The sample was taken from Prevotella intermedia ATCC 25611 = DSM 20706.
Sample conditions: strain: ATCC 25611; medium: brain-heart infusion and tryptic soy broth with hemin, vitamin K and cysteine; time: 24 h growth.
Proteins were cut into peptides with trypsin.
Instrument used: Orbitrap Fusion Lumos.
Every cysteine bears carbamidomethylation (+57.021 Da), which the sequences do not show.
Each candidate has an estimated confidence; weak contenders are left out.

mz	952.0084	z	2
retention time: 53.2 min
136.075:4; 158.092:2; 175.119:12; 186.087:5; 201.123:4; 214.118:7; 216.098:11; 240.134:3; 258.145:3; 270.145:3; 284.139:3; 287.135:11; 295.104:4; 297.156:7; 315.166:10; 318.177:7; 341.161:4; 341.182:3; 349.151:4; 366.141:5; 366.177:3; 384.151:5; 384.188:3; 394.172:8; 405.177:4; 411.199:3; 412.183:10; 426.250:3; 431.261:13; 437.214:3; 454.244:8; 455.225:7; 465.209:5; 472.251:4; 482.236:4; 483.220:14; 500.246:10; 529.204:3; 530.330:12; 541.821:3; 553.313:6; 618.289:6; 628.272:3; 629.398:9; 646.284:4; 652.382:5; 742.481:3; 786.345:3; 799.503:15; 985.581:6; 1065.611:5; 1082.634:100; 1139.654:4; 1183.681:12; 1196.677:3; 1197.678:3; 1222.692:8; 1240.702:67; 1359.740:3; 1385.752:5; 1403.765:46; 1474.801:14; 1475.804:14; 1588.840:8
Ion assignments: y1 +R = 175.119, y2 +E[+14.0157] = 318.177, y3 +L = 431.261, y4 +V = 530.330, y5 +V = 629.398, y6 +L = 742.481, y7 +G = 799.503, y8 +W = 985.581, y9 +P = 1082.634, y9^2 = 541.821, y10 +T = 1183.681, y11 +G = 1240.702, y12 +Y = 1403.765, y13 +A = 1474.801, y14 +N = 1588.840, b3 +GGV = 214.118, b4 +T = 315.166, b6 +NA = 500.246, y1-17 = 158.092, y9-17 = 1065.611, y11-18 = 1222.692, y12-18 = 1385.752, b4-18 = 297.156, b5-18 = 411.199, b5-17 = 412.183, b6-18 = 482.236, b6-17 = 483.220, b7-17 = 646.284, a6 = 472.251, internal NA = 186.087, internal VT = 201.123, internal TN = 216.098, internal GVT-18 = 240.134, internal GVT = 258.145, internal PW = 284.139, internal TNA = 287.135, internal PWG = 341.161, internal NAY = 349.151, internal PWGL = 454.244, internal PWGLV = 553.313, internal PWGLVV = 652.382, immonium Y = 136.075, y13+i = 1475.804
Peptide: GGVTNAYGTPWGLVVLE[+14.0157]R
Estimated probability: 90%
Other contenders: none in contention
PTMs: methylation on E17
Chemical formula: C87H135N23O25
Error: +1.2 ppm
Matched intensity: 86%
Bond coverage: 15 of 17
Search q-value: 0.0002
Observed mass: 1902.002 Da